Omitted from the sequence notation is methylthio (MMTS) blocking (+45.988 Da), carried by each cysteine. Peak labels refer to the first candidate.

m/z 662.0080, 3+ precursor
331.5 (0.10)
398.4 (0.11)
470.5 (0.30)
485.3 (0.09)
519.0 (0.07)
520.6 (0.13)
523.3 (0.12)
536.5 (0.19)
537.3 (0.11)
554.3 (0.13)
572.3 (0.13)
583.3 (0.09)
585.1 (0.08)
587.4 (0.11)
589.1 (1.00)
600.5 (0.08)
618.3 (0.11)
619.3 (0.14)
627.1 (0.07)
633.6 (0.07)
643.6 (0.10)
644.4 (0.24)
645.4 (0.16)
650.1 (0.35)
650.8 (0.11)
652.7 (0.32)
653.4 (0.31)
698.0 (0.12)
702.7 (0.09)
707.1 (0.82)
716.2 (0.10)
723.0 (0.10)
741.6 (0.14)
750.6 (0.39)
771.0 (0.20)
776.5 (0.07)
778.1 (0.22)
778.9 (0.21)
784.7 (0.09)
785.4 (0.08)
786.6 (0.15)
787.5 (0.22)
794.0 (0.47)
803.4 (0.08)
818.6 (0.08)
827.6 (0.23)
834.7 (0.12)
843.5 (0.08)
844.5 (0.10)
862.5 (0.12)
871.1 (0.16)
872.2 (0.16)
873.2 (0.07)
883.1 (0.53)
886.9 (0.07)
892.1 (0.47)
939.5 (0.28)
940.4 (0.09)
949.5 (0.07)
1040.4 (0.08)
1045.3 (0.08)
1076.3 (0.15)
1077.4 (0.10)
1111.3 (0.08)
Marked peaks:
- y9²⁺, 470.5
- b5, 485.3
- b10²⁺, 523.3
- b6-H2O, 554.3
- b6, 572.3
- y11²⁺, 585.1
- y13²⁺, 707.1
- y14²⁺, 750.6
- b15²⁺, 771.0
- y15²⁺, 794.0
- b16-H2O²⁺, 818.6
- b16²⁺, 827.6
- y16²⁺, 843.5
- b17²⁺, 871.1
- y17-H2O²⁺, 883.1
- y17²⁺, 892.1
- y9, 939.5
- y9 13C, 940.4
- y10, 1040.4
- b10, 1045.3
Top candidate: SNPVSSPFQTPNANVLSPK (confidence 0.99)
PTMs: none
Elemental formula: C87H138N24O29
Calculated mass: 1983.0062 Da
Bond coverage: 11 of 18
Source protein: PDZ and LIM domain protein Zasp (BEMITA_LOCUS6329, A0A9P0C9U0)
Residues: 343-361
Species: Bemisia tabaci

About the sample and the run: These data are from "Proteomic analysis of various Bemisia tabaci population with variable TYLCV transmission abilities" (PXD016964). The origin of the sample is Bemisia tabaci. Sample details: material: whole adult insects; medium: cotton seedlings. Protease: trypsin. The experiment used LTQ Orbitrap Velos as its mass spectrometer. Expect fragment mass errors of up to 0.5 m/z.